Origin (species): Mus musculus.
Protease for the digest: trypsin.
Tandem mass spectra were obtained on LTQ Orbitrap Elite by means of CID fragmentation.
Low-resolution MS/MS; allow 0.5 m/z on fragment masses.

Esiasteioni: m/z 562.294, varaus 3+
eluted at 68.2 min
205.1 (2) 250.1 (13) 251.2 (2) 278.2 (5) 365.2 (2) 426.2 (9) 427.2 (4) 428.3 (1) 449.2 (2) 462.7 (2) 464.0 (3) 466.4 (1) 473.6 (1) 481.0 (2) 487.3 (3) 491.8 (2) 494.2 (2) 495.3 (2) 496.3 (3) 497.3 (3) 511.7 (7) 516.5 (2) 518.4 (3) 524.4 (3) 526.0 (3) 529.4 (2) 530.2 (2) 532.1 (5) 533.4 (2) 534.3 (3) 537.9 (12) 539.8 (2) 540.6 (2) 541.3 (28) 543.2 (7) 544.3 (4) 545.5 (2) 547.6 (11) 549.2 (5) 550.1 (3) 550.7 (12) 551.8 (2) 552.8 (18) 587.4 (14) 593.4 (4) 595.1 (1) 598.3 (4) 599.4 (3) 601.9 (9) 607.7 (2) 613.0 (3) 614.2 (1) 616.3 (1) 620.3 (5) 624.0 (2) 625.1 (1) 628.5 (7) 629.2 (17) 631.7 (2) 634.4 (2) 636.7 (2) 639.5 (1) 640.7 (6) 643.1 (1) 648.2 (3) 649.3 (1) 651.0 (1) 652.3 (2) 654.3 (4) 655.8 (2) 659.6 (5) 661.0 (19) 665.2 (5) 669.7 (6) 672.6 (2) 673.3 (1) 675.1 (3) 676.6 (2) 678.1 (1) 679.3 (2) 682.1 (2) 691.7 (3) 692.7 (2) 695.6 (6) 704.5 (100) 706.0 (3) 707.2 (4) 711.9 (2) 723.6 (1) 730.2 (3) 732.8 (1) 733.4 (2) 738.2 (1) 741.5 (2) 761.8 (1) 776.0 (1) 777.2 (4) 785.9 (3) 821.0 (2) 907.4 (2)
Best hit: [+57.0215]-GYSFVTTAEREIVR
Confidence: medium, 75%
Not ruled out: anything else - very low, 25%
Peaks accounted for: [(250.1, "a2"), (278.2, "b2"), (365.2, "b3"), (487.3, "y8(2+)"), (494.2, "b4-H2O"), (537.9, "y9(2+)"), (587.4, "y10(2+)"), (661.0, "y11(2+)"), (704.5, "y12(2+)")]